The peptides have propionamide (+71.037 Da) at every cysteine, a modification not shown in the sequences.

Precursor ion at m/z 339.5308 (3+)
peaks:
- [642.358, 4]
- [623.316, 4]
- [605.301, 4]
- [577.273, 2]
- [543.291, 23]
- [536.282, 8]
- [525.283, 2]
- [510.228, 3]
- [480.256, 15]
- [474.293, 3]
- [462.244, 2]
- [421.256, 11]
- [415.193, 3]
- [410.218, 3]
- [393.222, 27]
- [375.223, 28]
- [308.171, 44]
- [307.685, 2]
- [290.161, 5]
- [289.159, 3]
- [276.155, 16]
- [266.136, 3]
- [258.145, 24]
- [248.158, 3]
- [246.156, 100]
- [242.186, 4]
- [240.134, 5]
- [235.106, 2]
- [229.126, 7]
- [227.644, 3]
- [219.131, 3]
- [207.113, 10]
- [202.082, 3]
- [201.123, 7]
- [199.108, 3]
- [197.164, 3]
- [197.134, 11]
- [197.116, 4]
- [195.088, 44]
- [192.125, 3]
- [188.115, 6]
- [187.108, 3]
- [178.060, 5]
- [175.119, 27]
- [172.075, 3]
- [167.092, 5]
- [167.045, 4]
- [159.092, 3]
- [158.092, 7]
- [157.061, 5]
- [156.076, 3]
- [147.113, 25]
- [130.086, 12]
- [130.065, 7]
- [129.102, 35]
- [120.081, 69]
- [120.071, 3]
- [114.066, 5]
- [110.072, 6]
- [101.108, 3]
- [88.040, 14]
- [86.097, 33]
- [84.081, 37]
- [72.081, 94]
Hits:
#1 KIWDVVEK (99%)
Modified residues: none; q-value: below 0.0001; Protein: Complement C3 (C3, Q2UVX4); Species: Bos taurus
Ion assignments:
y1	147.113
y2	276.155
y3	375.223
y3++	188.115
y4	474.293
b2	242.186
b4	543.291
b5	642.358
y1-H2O	129.102
y1-NH3	130.086
y2-H2O	258.145
b4-H2O	525.283
a1	101.108
immonium V	72.081
immonium K-NH3	84.081
immonium L/I	86.097
immonium D	88.040
immonium W	159.092
Looks chimeric with: GHLLDSFAR [z=3] - y1 175.119, b2 195.088, y2 246.156, b3 308.171, y3 393.222, b4 421.256, y4 480.256, b5 536.282, b6 623.316

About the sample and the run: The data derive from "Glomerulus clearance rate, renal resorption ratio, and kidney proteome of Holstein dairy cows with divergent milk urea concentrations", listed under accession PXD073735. Taxon: Bos taurus. Experimental condition: strain: German Holstein; material: kidney cortex and medulla; medium: total mixed ration, 15% crude protein. The digestion used trypsin. Run on Q Exactive HF.